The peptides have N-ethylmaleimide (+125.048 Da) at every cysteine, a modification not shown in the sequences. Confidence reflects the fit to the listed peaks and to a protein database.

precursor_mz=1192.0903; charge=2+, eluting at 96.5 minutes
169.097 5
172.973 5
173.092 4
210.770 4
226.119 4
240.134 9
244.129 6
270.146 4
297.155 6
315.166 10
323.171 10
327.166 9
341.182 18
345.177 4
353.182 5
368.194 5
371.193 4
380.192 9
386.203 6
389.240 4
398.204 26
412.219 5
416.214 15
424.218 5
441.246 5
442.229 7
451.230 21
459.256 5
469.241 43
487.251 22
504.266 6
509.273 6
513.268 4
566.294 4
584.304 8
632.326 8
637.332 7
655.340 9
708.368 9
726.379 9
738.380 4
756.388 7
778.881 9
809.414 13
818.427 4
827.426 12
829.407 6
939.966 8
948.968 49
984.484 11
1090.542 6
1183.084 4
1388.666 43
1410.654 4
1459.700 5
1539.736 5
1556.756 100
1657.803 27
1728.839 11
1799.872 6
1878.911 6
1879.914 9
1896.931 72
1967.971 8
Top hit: TATAAAPAATPAPSNGSQSVQDLEK (confidence 85%) or TAATAAPAATPAPSNGSQSVQDLEK (confidence 15%)
Modifications: none; Molecular formula: C99H163N29O39; Calculated mass: 2382.1663 Da; Precursor error: -0.1 ppm; Cleavages seen: 15 of 24; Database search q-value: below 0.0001; Observed mass: 2382.166 Da
What each peak is (first sequence):
169.097 int. AP
173.092 b2
226.119 int. ATA-18
240.134 int. AAP
244.129 int. ATA
270.146 int. ATP
297.155 int. QSV-18
315.166 int. QSV
327.166 b4-18
341.182 int. PAAT
345.177 b4
353.182 int. PAPS
389.240 y3
398.204 b5-18
416.214 b5
459.256 a6
469.241 b6-18
487.251 b6
504.266 y4
509.273 int. PAATPA
566.294 b7-18
584.304 b7
632.326 y5
637.332 b8-18
655.340 b8
708.368 b9-18
726.379 b9
778.881 y15^2
809.414 b10-18
818.427 y7
827.426 b10
829.407 y16^2
939.966 y19-18^2
948.968 y19^2
984.484 y20^2
1090.542 y10
1183.084 precursor-18^2
1388.666 y13
1459.700 y14
1539.736 y15-17
1556.756 y15
1657.803 y16
1728.839 y17
1799.872 y18
1878.911 y19-18
1879.914 b21
1896.931 y19
1967.971 y20

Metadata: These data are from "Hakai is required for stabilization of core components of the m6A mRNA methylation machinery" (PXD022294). Source species: Drosophila melanogaster. The sample: strain: S2R+; material: cells; genotype: control knockdown (lacZ dsRNA). The protein sample was treated with trypsin for digestion. How were the spectra acquired? On Q Exactive Plus, using HCD.